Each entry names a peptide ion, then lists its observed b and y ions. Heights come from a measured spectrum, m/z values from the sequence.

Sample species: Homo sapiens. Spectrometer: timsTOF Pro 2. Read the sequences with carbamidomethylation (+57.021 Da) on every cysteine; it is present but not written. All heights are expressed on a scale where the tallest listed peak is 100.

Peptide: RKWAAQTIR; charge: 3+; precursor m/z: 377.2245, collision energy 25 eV
[285.20, 37] b2
[288.20, 39] y2
[389.25, 92] y3
[471.28, 64] b3
[517.31, 74] y4
[542.32, 80] b4
[588.35, 55] y5
[613.36, 100] b5
[659.38, 83] y6

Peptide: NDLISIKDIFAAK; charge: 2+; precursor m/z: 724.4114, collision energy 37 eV
[230.08, 22] b2
[343.16, 100] b3
[436.26, 38] y4
[456.25, 35] b4
[549.34, 11] y5
[656.36, 28] b6
[664.37, 51] y6
[784.46, 10] b7
[792.46, 78] y7
[899.48, 26] b8
[905.55, 39] y8
[992.58, 72] y9
[1012.57, 54] b9
[1105.66, 38] y10
[1159.64, 30] b10
[1230.67, 45] b11

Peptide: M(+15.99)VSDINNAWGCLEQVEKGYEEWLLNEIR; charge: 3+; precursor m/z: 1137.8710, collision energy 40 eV
[288.20, 44] y2
[417.25, 18] y3
[449.17, 67] b4
[531.29, 100] y4
[562.25, 96] b5
[644.37, 35] y5
[757.46, 81] y6
[839.93, 49] y13^2
[861.38, 35] b8
[943.54, 42] y7
[953.49, 84] y15^2
[1047.46, 39] b9
[1072.58, 44] y8
[1074.55, 54] y17^2
[1154.57, 23] y18^2
[1170.52, 98] b20^2
[1201.62, 46] y9
[1264.51, 19] b11
[1276.12, 81] y20^2
[1311.64, 81] y21^2
[1377.59, 37] b12
[1384.62, 68] b23^2
[1421.71, 37] y11
[1425.68, 74] y23^2
[1482.22, 21] y24^2
[1539.73, 35] y25^2
[1549.80, 40] y12
[1583.25, 39] y26^2

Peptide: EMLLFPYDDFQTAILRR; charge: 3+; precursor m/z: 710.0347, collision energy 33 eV
[261.09, 55] b2
[374.17, 34] b3
[487.26, 62] b4
[502.80, 78] y8^2
[560.32, 44] y9^2
[617.83, 52] y10^2
[634.33, 37] b5
[699.36, 52] y11^2
[729.47, 40] y6
[747.89, 82] y12^2
[821.42, 100] y13^2
[877.96, 33] y14^2
[934.51, 47] y15^2
[1000.03, 19] y16^2
[1004.60, 47] y8

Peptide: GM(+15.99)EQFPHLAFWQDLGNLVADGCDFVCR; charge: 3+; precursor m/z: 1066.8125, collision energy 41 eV
[434.22, 100] y3
[609.23, 59] b5
[856.34, 13] y6
[944.43, 13] b16^2
[1028.39, 30] y8
[1050.50, 65] b18^2
[1086.02, 37] b19^2
[1086.49, 97] y18^2
[1099.43, 95] y9
[1198.50, 84] y10
[1383.11, 33] b24^2
[1425.62, 57] y12
[1433.17, 52] y24^2

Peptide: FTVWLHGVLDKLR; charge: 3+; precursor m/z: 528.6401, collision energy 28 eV
[249.12, 24] b2
[400.75, 60] y7^2
[416.30, 50] y3
[469.28, 100] y8^2
[525.82, 40] y9^2
[531.32, 39] y4
[534.27, 21] b4
[618.86, 64] y10^2
[644.41, 24] y5
[668.40, 50] y11^2
[718.92, 33] y12^2
[743.48, 39] y6
[800.50, 54] y7
[937.56, 19] y8
[1050.64, 24] y9
[1236.72, 48] y10

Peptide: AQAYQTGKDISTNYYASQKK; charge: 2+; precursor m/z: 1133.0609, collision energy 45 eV
[434.20, 16] b4
[562.26, 100] b5
[1076.54, 81] b10
[1102.55, 98] y9
[1189.58, 32] y10
[1302.67, 79] y11

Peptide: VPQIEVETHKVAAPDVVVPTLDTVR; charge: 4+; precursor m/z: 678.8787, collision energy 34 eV
[175.12, 11] y1
[274.19, 29] y2
[302.18, 12] y5^2
[325.19, 23] b3
[375.24, 20] y3
[401.23, 50] y7^2
[438.27, 26] b4
[490.26, 28] y4
[567.31, 32] b5
[581.32, 25] b10^2
[603.35, 21] y5
[666.37, 23] b12^2
[666.38, 16] b6
[691.39, 10] y13^2
[701.89, 16] b13^2
[704.39, 18] y6
[750.41, 19] b14^2
[795.42, 9] b7
[801.45, 100] y7
[807.93, 18] b15^2
[857.46, 25] b16^2
[900.51, 4] y8
[907.00, 5] b17^2
[1033.53, 5] b9
[1161.63, 4] b10
[1331.73, 19] b12
[1402.77, 6] b13

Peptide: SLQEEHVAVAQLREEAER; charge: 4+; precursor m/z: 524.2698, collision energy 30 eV
[362.67, 55] b6^2
[375.20, 10] y3
[451.74, 25] y7^2
[504.24, 40] y4
[515.77, 16] y8^2
[587.27, 49] b5
[600.82, 41] y10^2
[633.28, 33] y5
[636.34, 72] y11^2
[685.87, 100] y12^2
[724.33, 7] b6
[754.40, 10] y13^2
[795.92, 8] b14^2
[818.92, 25] y14^2
[860.44, 17] b15^2
[993.50, 23] b9